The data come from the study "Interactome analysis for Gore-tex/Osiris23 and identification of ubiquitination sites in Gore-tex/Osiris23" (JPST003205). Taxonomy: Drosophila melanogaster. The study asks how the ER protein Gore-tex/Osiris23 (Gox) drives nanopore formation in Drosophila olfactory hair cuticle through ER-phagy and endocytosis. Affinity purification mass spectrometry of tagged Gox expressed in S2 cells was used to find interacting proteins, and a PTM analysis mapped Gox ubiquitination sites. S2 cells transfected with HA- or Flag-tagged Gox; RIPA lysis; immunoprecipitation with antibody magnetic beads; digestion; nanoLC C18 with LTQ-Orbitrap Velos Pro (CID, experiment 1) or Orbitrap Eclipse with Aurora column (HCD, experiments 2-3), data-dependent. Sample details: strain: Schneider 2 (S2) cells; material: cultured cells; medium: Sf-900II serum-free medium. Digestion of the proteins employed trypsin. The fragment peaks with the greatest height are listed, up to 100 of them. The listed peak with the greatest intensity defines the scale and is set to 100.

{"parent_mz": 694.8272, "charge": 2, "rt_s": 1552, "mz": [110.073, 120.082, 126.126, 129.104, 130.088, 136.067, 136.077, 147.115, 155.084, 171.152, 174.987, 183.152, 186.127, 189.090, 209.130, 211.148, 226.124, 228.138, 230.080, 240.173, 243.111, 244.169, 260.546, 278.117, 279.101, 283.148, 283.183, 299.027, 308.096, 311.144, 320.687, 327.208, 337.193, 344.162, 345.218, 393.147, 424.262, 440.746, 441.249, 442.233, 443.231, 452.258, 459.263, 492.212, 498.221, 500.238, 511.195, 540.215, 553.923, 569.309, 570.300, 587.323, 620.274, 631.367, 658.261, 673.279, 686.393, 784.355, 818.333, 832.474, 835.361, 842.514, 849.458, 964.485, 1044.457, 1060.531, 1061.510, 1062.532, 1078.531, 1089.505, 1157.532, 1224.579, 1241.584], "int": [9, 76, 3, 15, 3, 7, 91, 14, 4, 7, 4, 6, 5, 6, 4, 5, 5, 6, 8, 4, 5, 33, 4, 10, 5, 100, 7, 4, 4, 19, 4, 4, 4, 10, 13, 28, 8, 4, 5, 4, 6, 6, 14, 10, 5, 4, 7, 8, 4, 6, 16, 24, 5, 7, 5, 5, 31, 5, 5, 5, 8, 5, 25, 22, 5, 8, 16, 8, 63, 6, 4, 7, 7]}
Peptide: FYNDYVQNTPK - very high
Mods: none; Error: -0.7 ppm; Share of listed intensity explained: 77%; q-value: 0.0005; Source protein: Dolichyl-diphosphooligosaccharide--protein glycosyltransferase subunit DAD1 (Dad1, Q9VLM5); Residues: 11-21; Taxon: Drosophila melanogaster; Measured neutral mass: 1387.640 Da
Fragment annotation: 147.12: y1; 244.17: y2; 345.22: y3; 459.26: y4; 587.32: y5; 686.39: y6; 849.46: y7; 964.49: y8; 1078.53: y9; 311.14: b2; 540.22: b4; 1044.46: b8; 129.10: y1-H2O; 130.09: y1-NH3; 327.21: y3-H2O; 441.25: y4-H2O; 442.23: y4-NH3; 569.31: y5-H2O; 570.30: y5-NH3; 1061.51: y9-NH3; 1224.58: y10-NH3; 283.15: a2; 228.14: internal-VQ; 230.08: internal-ND; 243.11: internal-QN; 278.12: internal-YN; 279.10: internal-DY; 344.16: internal-QNT; 393.15: internal-YND; 443.23: internal-VQNT; 492.21: internal-NDYV; 120.08: imm. F; 136.08: imm. Y